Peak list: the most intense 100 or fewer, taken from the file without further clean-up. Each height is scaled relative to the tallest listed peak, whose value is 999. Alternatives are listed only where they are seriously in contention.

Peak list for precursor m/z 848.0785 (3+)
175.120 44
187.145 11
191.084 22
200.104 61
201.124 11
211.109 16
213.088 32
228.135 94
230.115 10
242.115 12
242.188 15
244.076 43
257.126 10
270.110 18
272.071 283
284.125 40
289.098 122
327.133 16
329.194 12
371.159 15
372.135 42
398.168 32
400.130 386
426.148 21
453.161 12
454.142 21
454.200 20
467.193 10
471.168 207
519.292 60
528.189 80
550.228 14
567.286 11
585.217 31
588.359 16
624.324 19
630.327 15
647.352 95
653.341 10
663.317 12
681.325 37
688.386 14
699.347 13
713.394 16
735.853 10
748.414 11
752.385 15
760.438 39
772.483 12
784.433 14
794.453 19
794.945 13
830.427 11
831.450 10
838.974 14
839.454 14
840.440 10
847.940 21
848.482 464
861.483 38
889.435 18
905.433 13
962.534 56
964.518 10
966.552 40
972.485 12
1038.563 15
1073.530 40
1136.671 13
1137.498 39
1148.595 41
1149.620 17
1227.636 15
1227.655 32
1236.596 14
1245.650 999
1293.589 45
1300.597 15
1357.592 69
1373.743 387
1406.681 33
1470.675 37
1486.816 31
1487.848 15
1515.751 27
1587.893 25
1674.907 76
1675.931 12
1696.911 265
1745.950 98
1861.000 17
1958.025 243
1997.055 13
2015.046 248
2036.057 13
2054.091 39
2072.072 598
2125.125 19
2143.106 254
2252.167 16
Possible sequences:
1. C(pyrocam)GAQAGGPDASTIKPGETTIQGSVTR: favoured, 70%
Matched peaks:
y1	175.120
internal AQ	200.104
internal VT	201.124
internal PD	213.088
internal IK	242.188
a3	244.076
internal GAQ	257.126
internal GPD	270.110
b3	272.071
internal PDA	284.125
internal GGPD	327.133
internal PDAS	371.159
a4	372.135
b4	400.130
b5-H2O	453.161
b5-NH3	454.142
b5	471.168
y5	519.292
b6	528.189
b7	585.217
y6-NH3	630.327
y6	647.352
y7	760.438
y8	861.483
y9	962.534
y11	1148.595
y12-H2O	1227.636
y12	1245.650
y13	1373.743
y14	1486.816
y15	1587.893
y16	1674.907
y17	1745.950
y19	1958.025
y20-H2O	1997.055
y20	2015.046
y21	2072.072
y22	2143.106

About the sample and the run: Sampled organism(s): Streptomyces rimosus subsp. rimosus. The sample: material: cells. Peptides were generated by digestion with trypsin. Instrument: Q Exactive HF. Fragment peaks have been charge-reduced to 1+ wherever their charge could be determined.